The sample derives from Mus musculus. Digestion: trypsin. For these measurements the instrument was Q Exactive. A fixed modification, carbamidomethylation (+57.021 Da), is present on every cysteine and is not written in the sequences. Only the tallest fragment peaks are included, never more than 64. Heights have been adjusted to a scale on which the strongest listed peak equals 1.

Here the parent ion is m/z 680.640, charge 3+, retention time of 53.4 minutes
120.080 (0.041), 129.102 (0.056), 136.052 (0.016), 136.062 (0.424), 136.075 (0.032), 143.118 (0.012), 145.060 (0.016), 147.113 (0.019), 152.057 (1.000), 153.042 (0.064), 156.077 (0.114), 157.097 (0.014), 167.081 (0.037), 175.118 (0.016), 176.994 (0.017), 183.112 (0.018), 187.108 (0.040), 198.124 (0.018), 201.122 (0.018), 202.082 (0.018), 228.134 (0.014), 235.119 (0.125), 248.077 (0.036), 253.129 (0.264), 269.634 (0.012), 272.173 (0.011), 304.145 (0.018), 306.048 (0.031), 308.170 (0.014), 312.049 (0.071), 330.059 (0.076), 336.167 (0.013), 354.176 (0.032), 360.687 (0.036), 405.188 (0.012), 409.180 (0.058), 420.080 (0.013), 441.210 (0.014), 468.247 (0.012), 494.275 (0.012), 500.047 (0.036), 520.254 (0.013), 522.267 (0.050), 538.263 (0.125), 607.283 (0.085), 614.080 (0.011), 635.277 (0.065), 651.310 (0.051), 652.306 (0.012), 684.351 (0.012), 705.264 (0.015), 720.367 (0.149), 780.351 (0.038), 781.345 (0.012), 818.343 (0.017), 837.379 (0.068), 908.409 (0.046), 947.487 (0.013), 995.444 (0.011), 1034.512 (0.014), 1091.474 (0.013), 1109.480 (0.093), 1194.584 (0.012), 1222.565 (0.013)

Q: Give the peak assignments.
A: 156.077 = y1 +H; 253.129 = y2 +P; 354.176 = y3 +T; 441.210 = y4 +S; 538.263 = y5 +P; 269.634 = y5++; 705.264 = y6 +S[Phospho]; 818.343 = y7 +L; 409.180 = b4; 522.267 = b5 +L; 651.310 = b6 +E; 780.351 = b7 +E; 837.379 = b8 +G; 908.409 = b9 +A; 995.444 = b10 +S; 1109.480 = b12 +GG; 1222.565 = b13 +L; 235.119 = y2-H2O; 336.167 = y3-H2O; 520.254 = y5-H2O; 607.283 = y6-H3PO4; 304.145 = y6-H3PO4++; 720.367 = y7-H3PO4; 360.687 = y7-H3PO4++; 947.487 = y10-H3PO4; 1034.512 = y11-H3PO4; 1091.474 = b12-H2O; 187.108 = a2; 494.275 = a5; 202.082 = int. SGG; 228.134 = int. GGL; 308.170 = int. GHL

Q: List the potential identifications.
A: DVGHLEEGASGGLLS[Phospho]PSTPH - confident, 99%

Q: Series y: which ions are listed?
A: y1, y2, y3, y4, y5, y6 and y7.

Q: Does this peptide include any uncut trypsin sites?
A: No, none.